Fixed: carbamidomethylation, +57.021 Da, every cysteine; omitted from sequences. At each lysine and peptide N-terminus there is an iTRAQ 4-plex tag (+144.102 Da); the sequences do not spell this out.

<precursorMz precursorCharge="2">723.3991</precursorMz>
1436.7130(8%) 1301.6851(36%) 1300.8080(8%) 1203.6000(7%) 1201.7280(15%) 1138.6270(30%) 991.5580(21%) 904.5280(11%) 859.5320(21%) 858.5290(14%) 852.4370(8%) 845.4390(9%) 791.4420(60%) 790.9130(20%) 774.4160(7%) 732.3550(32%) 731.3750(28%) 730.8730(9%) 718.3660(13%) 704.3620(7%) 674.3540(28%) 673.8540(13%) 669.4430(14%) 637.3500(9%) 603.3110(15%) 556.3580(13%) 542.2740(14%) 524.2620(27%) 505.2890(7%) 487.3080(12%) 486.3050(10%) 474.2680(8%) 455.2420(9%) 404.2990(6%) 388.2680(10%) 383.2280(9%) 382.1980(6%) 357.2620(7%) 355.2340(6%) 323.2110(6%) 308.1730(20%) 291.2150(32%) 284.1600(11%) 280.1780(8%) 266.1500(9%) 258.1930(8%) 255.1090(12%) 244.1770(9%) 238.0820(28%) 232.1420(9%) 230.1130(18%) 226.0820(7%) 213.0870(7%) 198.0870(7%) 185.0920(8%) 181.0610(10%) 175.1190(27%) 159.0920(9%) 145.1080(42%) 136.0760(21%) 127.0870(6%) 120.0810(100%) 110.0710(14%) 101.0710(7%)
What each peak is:
y1+: 175.12
y7+: 791.44
y8+: 904.53
y9+: 991.56
y10+: 1138.63
b1+: 308.17
b2+: 455.24
b3+: 542.27
y7-NH3+: 774.42
b3-H2O+: 524.26
b4-H2O+: 637.35
a1+: 280.18
int(PSV-H2O): 266.15
int(PSV): 284.16
int(PSVV): 383.23
immonium F: 120.08
immonium Y: 136.08
whole tag: 145.11
Proposed sequence: YFSLPSVVFSR (confident, 99%)
Modified residues: only the fixed ones | Chemical formula: C67[13C]3H104N15[15N]O17 | Theoretical neutral mass: 1444.7836 Da | Error: +0.0 ppm | Bond coverage: 5 of 10 | Taxon: Mus musculus

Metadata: The origin of the sample is Mus musculus. Conditions of this sample: material: sperm; itraq mix: Cmtm4 knockout and wild type. For digestion, trypsin was used. Measured on Q Exactive.